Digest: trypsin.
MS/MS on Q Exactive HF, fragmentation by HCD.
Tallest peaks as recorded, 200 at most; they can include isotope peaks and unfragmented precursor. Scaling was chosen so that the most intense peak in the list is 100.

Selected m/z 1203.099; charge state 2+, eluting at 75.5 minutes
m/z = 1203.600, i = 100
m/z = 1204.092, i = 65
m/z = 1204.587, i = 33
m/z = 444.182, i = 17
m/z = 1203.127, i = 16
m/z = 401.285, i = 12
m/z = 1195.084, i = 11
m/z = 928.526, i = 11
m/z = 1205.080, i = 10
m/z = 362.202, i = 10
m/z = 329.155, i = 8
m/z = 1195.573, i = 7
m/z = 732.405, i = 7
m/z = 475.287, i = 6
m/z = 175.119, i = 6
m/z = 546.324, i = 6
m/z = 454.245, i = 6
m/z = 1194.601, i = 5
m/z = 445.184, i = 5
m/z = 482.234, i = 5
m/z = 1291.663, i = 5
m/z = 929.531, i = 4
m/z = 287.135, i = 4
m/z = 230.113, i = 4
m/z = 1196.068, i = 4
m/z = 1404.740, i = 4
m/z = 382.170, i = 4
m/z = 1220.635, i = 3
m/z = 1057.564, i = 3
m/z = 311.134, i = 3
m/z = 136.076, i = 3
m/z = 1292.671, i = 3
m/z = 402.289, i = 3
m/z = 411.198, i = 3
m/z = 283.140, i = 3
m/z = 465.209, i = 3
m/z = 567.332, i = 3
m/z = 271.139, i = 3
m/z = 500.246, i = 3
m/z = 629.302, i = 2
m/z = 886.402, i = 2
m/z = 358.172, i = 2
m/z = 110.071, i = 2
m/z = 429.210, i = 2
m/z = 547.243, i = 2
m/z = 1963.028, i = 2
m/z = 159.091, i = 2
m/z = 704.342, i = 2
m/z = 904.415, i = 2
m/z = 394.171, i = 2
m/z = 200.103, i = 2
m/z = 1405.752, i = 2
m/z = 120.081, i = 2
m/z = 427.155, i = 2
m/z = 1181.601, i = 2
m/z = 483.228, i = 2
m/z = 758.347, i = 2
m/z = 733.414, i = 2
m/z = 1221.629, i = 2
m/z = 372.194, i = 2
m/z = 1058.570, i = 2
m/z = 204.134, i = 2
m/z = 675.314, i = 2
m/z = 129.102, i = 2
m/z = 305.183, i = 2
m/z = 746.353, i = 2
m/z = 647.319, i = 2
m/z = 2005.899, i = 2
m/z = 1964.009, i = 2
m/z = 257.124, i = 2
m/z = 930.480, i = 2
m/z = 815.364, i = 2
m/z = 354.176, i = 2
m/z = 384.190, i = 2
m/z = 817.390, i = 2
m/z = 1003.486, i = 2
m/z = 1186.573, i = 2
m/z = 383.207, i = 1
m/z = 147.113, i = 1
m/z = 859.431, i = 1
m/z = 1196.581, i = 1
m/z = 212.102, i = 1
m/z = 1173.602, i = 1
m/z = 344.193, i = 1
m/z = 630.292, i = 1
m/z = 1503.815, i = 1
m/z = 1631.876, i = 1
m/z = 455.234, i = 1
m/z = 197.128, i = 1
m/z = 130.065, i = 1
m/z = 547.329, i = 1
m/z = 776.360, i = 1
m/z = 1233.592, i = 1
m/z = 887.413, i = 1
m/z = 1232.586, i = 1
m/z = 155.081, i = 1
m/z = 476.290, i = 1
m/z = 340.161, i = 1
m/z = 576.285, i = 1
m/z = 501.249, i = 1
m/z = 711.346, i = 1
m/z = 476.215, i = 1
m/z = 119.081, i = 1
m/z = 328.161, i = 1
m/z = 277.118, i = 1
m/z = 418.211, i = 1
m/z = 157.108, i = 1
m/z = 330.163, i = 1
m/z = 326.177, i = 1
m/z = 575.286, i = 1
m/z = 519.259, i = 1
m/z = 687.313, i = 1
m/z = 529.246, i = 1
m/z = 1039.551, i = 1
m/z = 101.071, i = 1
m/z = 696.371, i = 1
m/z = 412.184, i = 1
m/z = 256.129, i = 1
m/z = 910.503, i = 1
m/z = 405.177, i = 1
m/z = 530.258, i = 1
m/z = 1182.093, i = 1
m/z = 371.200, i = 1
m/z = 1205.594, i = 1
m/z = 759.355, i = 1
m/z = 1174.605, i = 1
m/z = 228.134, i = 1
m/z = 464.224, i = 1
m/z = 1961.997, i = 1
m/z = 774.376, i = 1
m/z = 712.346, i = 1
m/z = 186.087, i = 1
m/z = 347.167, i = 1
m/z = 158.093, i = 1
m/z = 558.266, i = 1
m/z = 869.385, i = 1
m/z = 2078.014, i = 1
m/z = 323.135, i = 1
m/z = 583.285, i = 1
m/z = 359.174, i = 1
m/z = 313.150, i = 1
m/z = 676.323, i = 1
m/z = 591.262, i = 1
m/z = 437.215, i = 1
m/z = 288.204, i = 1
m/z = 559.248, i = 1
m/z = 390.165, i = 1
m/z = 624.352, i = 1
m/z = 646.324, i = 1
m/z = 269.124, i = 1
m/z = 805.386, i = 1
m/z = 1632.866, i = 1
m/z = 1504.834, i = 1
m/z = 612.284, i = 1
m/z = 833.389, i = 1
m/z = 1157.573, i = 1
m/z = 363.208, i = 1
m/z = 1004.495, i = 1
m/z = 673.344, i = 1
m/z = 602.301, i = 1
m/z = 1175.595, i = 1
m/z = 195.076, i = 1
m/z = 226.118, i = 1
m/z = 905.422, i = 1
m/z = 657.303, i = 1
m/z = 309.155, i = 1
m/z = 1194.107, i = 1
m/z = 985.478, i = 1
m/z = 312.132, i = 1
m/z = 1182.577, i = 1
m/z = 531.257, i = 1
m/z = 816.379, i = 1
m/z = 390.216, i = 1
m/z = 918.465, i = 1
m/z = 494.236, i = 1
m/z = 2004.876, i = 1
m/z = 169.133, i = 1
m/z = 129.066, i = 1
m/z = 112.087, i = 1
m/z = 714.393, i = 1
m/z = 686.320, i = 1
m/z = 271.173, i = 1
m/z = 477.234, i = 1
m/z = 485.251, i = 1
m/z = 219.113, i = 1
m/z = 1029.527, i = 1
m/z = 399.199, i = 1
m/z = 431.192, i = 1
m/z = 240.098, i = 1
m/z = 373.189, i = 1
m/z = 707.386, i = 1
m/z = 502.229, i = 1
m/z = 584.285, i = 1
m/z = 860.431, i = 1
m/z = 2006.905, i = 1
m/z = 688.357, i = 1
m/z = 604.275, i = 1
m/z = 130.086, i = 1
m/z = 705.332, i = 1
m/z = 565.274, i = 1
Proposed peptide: RGDDFITLNAEQAMQGAADILR
Posterior probability: 0.90
Explained intensity: 20%; Bond coverage: 8 of 21; Observed mass: 2404.183 Da; Order not fixed by the main ion series: R1-D3, F5-T7, N9-E11, Q12-D19
Explained peaks:
1204.587 a(11)
444.182 b(4)
401.285 y(3)
329.155 b(3)
475.287 internal FITL
175.119 y(1)
445.184 b(4) isotope
402.289 y(3) isotope
200.103 internal GAA
120.081 Imm-F
427.155 b(4)-NH3
257.124 internal QGA
1173.602 y(11)
1233.592 b(11) isotope
1232.586 b(11)
476.290 internal FITL isotope
328.161 internal QGAA
157.108 y(1)-H2O
687.313 b(6)-NH3
101.071 Imm-Q
1205.594 a(11) isotope
1174.605 y(11) isotope
1961.997 y(18)
158.093 y(1)-NH3
288.204 y(2)
805.386 b(7)
312.132 b(3)-NH3
918.465 b(8)
112.087 Imm-R-NH3
686.320 b(6)-H2O
271.173 y(2)-NH3
477.234 internal DFIT